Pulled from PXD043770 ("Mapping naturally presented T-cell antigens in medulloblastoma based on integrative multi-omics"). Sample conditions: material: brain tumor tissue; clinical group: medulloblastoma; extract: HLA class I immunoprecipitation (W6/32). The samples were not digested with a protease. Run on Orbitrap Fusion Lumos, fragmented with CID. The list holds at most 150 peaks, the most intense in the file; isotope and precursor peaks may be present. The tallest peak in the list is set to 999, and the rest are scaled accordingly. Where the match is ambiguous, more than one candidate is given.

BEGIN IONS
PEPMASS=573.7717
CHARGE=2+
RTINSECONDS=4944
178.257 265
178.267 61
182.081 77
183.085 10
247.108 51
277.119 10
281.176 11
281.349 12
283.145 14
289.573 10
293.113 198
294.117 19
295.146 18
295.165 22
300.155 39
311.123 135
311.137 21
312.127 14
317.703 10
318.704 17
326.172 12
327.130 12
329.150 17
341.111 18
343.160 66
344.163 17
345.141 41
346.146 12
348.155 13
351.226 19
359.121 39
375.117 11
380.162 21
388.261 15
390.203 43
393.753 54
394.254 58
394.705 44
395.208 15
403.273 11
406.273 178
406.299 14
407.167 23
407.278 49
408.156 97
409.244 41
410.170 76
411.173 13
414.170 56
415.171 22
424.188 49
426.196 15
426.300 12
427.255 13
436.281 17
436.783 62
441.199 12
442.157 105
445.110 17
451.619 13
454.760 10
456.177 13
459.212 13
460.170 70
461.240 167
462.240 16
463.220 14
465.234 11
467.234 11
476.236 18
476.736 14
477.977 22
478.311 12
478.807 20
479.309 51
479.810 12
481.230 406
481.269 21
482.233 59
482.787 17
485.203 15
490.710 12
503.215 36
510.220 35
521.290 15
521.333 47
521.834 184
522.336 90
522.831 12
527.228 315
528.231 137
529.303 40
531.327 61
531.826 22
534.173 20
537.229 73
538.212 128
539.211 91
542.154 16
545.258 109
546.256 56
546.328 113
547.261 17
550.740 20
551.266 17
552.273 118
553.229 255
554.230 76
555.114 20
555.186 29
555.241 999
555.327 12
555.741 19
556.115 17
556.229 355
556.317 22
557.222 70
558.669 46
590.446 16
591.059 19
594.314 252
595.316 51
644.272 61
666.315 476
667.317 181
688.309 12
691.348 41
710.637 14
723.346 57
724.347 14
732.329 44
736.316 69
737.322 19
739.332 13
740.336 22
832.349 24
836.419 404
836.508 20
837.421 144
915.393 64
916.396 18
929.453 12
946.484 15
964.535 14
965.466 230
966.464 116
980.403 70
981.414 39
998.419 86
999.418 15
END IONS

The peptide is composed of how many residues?
It contains 9 residues.

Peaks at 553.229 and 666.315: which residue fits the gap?
Subtraction gives 113.086, which matches the residue mass of leucine or isoleucine (L/I) (113.084).

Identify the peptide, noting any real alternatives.
1. FFEEIGIEY | secure, 99%

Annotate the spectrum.
182.081 (y1) | 183.085 (y1 13C) | 293.113 (y2-H2O) | 294.117 (y2-H2O 13C) | 295.146 (b2) | 300.155 (int. EIG) | 311.123 (y2) | 312.127 (y2 13C) | 424.188 (b3) | 463.220 (y4-H2O) | 481.230 (y4) | 482.233 (y4 13C) | 553.229 (b4) | 554.230 (b4 13C) | 594.314 (y5) | 595.316 (y5 13C) | 666.315 (b5) | 667.317 (b5 13C) | 836.419 (b7) | 837.421 (b7 13C) | 965.466 (b8) | 966.464 (b8 13C)

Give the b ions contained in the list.
b2, b3, b4, b5, b7 and b8.

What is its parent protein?
Protein FAM200C (FAM200C, Q8IZ13), residues 314 to 322.

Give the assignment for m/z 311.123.
m/z 311.123 represents y2, namely the last 2 residues (EY), charge 1+.

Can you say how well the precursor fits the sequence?
The m/z calculates to 573.7713, so the error is +0.7 ppm.